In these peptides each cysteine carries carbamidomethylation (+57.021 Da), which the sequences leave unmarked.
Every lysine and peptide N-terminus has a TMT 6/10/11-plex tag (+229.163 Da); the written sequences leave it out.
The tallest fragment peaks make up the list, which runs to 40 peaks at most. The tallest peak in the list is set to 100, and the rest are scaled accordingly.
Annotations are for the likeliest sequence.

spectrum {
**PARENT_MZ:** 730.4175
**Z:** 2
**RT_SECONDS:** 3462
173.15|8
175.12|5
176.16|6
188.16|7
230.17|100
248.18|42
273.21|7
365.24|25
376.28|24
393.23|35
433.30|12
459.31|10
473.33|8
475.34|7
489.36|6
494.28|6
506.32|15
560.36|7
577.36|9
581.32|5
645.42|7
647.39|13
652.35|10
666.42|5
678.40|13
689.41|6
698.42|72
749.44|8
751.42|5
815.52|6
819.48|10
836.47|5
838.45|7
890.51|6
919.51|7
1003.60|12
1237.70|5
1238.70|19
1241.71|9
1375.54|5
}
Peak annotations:
376.28	y1 +K
475.34	y2 +V
393.23	b1 +Y
494.28	b2 +T
581.32	b3 +S
652.35	b4 +A
751.42	b5 +V
838.45	b6 +S
645.42	y4-CH4SO
815.52	y6-CH4SO
1003.60	y8-CH4SO
365.24	a1
698.42	parent-CH4SO 2+
230.17	tag ion
Proposed peptide: YTSAVSM(ox)VK [99%]
Modifications: oxidation on M7 | Precursor mass error: +3.2 ppm | Backbone bonds with an ion: 8 of 8 | Residues whose order the peaks leave open: none

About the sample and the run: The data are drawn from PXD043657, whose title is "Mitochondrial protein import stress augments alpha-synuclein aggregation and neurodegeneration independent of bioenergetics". Taxon: Mus musculus. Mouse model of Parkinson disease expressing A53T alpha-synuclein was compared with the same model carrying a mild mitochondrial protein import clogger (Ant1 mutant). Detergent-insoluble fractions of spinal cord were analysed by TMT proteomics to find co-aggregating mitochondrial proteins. Digest: trypsin. The instrument was Orbitrap Fusion Lumos.